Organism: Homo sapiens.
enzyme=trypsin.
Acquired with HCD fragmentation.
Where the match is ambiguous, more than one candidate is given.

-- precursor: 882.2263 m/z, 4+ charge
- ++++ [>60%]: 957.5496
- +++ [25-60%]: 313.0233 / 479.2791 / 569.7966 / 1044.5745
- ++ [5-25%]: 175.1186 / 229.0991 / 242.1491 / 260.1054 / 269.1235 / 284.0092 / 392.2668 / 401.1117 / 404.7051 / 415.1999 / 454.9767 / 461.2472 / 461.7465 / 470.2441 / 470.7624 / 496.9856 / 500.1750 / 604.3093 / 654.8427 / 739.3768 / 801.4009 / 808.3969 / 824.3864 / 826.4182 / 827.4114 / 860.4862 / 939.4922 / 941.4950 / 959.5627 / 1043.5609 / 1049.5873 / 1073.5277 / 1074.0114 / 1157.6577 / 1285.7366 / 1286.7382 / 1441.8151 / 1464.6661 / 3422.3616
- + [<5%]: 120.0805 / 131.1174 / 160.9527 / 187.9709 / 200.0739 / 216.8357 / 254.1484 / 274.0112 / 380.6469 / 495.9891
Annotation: 175.1186: y1+; 957.5496: y8+; 479.2791: y8++; 1044.5745: y9+; 1157.6577: y10+; 1285.7366: y11+; 1441.8151: y13+; 1043.5609: y19++; 260.1054: b2+; 470.7624: y8-NH3++; 229.0991: int PM; 242.1491: int QL; 415.1999: int PMVS; 120.0805: imm(F); 1286.7382: y11+ M+1
Assignment: MQPVTIASLQ[Deamidated]ASVLPMVSMVGVQLSPPVTFQLR, probability 65%; else MQPVTIASLQASVLPMVSMVGVQLSPPVTFQLR as its M+1 isotope, probability 20%
Source protein: Nucleoplasmin-2 (NPM2, Q86SE8); Position in protein: 75-107; Taxon: Homo sapiens; Precursor neutral mass: 3524.876 Da